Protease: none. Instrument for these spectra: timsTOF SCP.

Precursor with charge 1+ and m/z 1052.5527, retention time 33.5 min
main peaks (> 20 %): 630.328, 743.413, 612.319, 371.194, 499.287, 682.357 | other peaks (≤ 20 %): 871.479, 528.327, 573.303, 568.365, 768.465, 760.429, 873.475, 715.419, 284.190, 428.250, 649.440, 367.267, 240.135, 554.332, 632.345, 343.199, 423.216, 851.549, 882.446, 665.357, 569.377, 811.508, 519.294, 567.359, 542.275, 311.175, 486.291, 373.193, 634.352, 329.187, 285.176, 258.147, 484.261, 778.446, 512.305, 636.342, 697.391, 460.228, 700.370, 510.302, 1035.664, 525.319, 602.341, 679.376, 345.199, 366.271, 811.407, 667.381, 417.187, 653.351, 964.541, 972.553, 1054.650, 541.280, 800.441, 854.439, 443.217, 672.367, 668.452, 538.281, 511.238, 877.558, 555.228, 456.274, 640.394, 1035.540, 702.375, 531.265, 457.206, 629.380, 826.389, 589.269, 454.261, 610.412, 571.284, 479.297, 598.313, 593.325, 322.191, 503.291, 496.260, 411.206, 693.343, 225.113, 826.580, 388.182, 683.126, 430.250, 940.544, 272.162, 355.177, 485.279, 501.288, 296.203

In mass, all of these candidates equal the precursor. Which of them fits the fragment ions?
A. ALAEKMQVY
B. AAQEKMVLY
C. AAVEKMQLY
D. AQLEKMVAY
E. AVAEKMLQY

Pick E, AVAEKMLQY. b and y ions matched: 1 for A, 2 for B, 7 for C, 2 for D and 9 for E.

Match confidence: very strong, 99%
Matched peaks:
internal EK-H2O	240.135
internal EK	258.147
internal AEK-H2O	311.175
internal AEK	329.187
a4	343.199
b4	371.194
internal MLQ	373.193
y3	423.216
internal VAEK	428.250
internal AEKM	460.228
b5	499.287
internal KMLQ	501.288
a6	602.341
b6-H2O	612.319
b6	630.328
y5	682.357
a7	715.419
b7	743.413
y6	811.407
b8-NH3	854.439
b8	871.479
y7	882.446
prec-NH3	1035.540